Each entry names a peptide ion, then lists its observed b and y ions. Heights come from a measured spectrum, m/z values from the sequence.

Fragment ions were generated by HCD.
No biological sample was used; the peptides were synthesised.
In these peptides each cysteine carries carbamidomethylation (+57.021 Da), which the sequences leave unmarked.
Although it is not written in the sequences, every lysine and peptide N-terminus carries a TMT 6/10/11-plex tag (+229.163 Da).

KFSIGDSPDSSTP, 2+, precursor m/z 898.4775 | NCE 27
[
(116.071 4) "y1"
(217.118 6) "y2"
(553.834 30) "b6 2+"
(587.428 3) "b1"
(597.350 6) "b7 2+"
(603.262 4) "y6"
(645.877 1) "b8 2+"
(690.294 6) "y7"
(703.390 40) "b9 2+"
(734.497 1) "b2"
(746.906 17) "b10 2+"
(790.422 34) "b11 2+"
(821.529 1) "b3"
(840.946 100) "b12 2+"
(934.613 4) "b4"
(1106.661 9) "b6"
(1193.693 5) "b7"
(1405.773 1) "b9"
]

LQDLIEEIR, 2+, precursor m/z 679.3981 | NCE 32
[
(175.119 36) "y1"
(288.203 100) "y2"
(343.254 25) "b1"
(417.246 19) "y3"
(471.313 10) "b2"
(546.288 3) "y4"
(586.340 66) "b3"
(659.372 5) "y5"
(699.424 28) "b4"
(772.456 52) "y6"
(812.508 28) "b5"
(887.483 9) "y7"
(941.551 35) "b6"
(1015.542 24) "y8"
(1070.593 72) "b7"
(1183.677 13) "b8"
]

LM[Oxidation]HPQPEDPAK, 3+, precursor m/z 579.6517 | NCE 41
[
(272.686 6) "y3 2+"
(314.178 9) "b3 2+"
(330.200 1) "y4 2+"
(343.254 17) "b1"
(362.704 2) "b4 2+"
(376.276 28) "y1"
(426.734 5) "b5 2+"
(443.248 3) "y6 2+"
(447.313 14) "y2"
(490.290 27) "b2"
(544.366 100) "y3"
(627.349 30) "b3"
(659.393 13) "y4"
(788.435 9) "y5"
(852.460 2) "b5"
(885.488 18) "y6"
]

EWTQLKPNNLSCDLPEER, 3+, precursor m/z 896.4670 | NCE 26
[
(175.119 20) "y1"
(304.162 36) "y2"
(359.213 13) "b1"
(530.257 14) "y4"
(545.292 5) "b2"
(622.874 79) "b6 2+"
(643.341 78) "y5"
(646.340 5) "b3"
(671.400 1) "b7 2+"
(722.330 6) "y12 2+"
(728.422 8) "b8 2+"
(758.368 3) "y6"
(774.398 7) "b4"
(785.443 12) "b9 2+"
(841.985 15) "b10 2+"
(885.501 7) "b11 2+"
(887.482 15) "b5"
(900.959 7) "y13 2+"
(918.399 3) "y7"
(957.501 7) "y14 2+"
(965.516 3) "b12 2+"
(1005.431 8) "y8"
(1021.531 3) "y15 2+"
(1023.030 100) "b13 2+"
(1072.054 6) "y16 2+"
(1079.572 21) "b14 2+"
(1118.515 3) "y9"
(1165.094 10) "y17 2+"
(1192.620 24) "b16 2+"
(1232.558 3) "y10"
(1244.740 5) "b6"
(1257.141 13) "b17 2+"
(1443.653 19) "y12"
]

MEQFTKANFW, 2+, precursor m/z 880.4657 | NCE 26
[
(361.211 14) "b1"
(490.253 19) "b2"
(612.347 17) "b6 2+"
(618.312 12) "b3"
(647.865 19) "b7 2+"
(704.887 52) "b8 2+"
(765.380 13) "b4"
(778.421 100) "b9 2+"
(866.428 8) "b5"
(894.503 11) "y5"
(995.551 12) "y6"
(1142.620 12) "y7"
(1223.686 3) "b6"
(1270.678 19) "y8"
(1294.723 4) "b7"
(1399.721 19) "y9"
(1408.766 2) "b8"
]

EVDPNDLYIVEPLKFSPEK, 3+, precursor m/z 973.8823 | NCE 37
[
(359.213 22) "b1"
(376.276 24) "y1"
(458.281 22) "b2"
(573.308 100) "b3"
(597.368 8) "y6 2+"
(602.371 26) "y3"
(653.910 1) "y7 2+"
(670.361 2) "b4"
(689.403 20) "y4"
(702.437 46) "y8 2+"
(766.958 10) "y9 2+"
(816.492 9) "y10 2+"
(836.472 19) "y5"
(873.034 5) "y11 2+"
(899.431 44) "b6"
(954.566 5) "y12 2+"
(1011.108 6) "y13 2+"
(1012.515 24) "b7"
(1042.588 7) "b14 2+"
(1116.122 2) "b15 2+"
(1159.638 4) "b16 2+"
(1174.169 12) "y16 2+"
(1175.578 21) "b8"
(1193.729 6) "y6"
(1231.683 1) "y17 2+"
(1272.686 2) "b18 2+"
(1288.662 9) "b9"
(1306.813 3) "y7"
(1387.731 5) "b10"
(1403.866 24) "y8"
(1516.773 6) "b11"
(1532.909 8) "y9"
(1631.977 6) "y10"
(1745.061 2) "y11"
]

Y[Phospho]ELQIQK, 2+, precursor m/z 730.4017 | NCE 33
[
(376.276 100) "y1"
(473.200 36) "b1"
(504.334 92) "y2"
(602.242 58) "b2"
(617.418 57) "y3"
(715.327 47) "b3"
(745.477 42) "y4"
(843.385 81) "b4"
(858.561 47) "y5"
(956.469 47) "b5"
(987.604 31) "y6"
(1084.528 38) "b6"
]